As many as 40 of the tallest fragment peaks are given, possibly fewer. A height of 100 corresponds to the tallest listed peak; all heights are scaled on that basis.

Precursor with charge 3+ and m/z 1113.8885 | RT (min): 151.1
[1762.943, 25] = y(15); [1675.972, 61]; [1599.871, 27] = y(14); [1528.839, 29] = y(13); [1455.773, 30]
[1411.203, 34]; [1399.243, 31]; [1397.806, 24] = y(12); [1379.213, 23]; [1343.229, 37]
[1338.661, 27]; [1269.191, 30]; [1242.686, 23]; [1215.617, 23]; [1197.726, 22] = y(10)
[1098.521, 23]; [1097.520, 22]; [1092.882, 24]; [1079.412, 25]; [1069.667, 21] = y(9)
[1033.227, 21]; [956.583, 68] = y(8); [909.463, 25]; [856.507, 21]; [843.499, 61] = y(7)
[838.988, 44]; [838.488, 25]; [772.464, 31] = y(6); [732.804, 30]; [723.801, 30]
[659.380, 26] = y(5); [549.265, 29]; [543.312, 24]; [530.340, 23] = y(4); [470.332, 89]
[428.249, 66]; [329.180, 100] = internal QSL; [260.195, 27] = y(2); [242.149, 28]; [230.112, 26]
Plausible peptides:
1) MSTSKPNMSDLGQSLYAMAEQLIALENRLK, probable
Chemical formula: C142H239N39O47S3; Calculated monoisotopic mass: 3338.6673 Da; Intensity explained: 36%; Protein: Complement C1q-like protein 4 (LOC115589657, A0A671W0R3)

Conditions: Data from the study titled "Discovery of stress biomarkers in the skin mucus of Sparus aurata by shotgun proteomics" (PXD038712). The sample was sourced from Sparus aurata. Sample details: material: skin mucus; treatment: hypoxia. Enzyme: trypsin. MS used: Q Exactive.